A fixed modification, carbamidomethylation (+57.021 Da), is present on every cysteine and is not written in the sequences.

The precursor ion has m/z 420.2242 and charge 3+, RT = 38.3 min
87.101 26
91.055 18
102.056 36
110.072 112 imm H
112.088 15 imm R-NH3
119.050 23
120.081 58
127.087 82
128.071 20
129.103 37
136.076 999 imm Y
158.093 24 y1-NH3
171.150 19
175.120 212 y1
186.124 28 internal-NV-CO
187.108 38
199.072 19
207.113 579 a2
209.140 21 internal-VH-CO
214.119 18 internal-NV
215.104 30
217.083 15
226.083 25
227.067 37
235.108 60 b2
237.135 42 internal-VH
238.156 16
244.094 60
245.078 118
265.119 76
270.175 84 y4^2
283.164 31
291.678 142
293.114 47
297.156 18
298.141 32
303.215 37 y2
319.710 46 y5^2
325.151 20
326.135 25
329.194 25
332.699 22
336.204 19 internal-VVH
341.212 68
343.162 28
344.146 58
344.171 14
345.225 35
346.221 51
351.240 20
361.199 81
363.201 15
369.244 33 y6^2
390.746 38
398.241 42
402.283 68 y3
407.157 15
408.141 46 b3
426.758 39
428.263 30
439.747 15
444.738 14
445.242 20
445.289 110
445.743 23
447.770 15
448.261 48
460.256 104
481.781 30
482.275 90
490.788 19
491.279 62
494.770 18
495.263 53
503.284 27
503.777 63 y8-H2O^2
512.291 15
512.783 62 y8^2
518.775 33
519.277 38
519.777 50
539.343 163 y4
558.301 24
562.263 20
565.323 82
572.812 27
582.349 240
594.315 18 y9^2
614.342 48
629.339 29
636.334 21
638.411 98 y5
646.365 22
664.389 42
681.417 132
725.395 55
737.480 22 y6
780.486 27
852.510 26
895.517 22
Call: AYE[Carboxy]NVVHVKR
Match confidence: 70%
Other contenders: none of these - 30%
Neutral mass: 1257.651 Da

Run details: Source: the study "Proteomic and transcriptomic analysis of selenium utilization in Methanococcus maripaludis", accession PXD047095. The sample comes from Methanococcus maripaludis. The study asks which genes and proteins of the methanogenic archaeon Methanococcus maripaludis respond to selenium supply. Five replicate cultures grown with selenite (culture 0) were serially passaged eight times in selenium-free medium (cultures 1 to 8), and the proteome and transcriptome of selenium-adequate and selenium-depleted cells were compared. Selenium sources and putative transporter mutants were further tested with a reporter strain. The peptides result from digestion with trypsin. For these measurements the instrument was Q Exactive and fragmentation was done by HCD.